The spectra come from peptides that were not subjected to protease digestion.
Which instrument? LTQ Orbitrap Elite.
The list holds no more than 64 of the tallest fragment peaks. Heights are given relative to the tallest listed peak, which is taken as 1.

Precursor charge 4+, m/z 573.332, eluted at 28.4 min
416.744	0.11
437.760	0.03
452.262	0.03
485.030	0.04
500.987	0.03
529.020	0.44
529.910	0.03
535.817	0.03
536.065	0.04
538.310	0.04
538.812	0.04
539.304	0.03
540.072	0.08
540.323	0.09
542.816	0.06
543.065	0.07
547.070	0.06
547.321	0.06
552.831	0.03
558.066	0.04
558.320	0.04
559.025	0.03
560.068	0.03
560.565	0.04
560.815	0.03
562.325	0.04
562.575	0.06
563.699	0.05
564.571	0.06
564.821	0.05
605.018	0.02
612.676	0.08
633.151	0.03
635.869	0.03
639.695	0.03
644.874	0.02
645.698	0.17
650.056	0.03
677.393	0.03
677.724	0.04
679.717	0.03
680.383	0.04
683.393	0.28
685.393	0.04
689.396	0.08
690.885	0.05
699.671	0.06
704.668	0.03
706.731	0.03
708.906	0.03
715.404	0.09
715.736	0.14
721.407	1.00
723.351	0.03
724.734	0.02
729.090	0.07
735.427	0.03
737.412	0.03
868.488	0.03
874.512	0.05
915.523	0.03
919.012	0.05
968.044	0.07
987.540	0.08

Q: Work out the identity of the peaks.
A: 689.396 = y7 | 874.512 = y9 +GK | 437.760 = y9²⁺ | 690.885 = y14²⁺ | 612.676 = y18³⁺ | 968.044 = y19²⁺ +V | 645.698 = y19³⁺ | 683.393 = y20³⁺ +I | 721.407 = y21³⁺ +N | 552.831 = b10²⁺ | 644.874 = b12²⁺ +PS | 708.906 = b13²⁺ +Q | 737.412 = b14²⁺ +G | 729.090 = b21³⁺ | 635.869 = b12-H2O²⁺ | 452.262 = int(PRTP)

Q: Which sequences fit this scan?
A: KNIVTPRTPPPSQGKGRGLSLS
How sure: very strong, 99%
Other contenders: none

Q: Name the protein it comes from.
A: Myelin basic protein (MBP, P02686), residues 225 to 246.

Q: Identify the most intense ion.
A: Ion y21³⁺ is the peak at m/z 721.407: the last 21 residues (NIVTPRTPPPSQGKGRGLSLS), charge 3+.

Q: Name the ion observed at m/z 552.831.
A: Peak m/z 552.831 -> b10²⁺: the first 10 residues (KNIVTPRTPP), charge 2+.

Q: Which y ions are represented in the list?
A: y7, y9, y14, y18, y19, y20 and y21.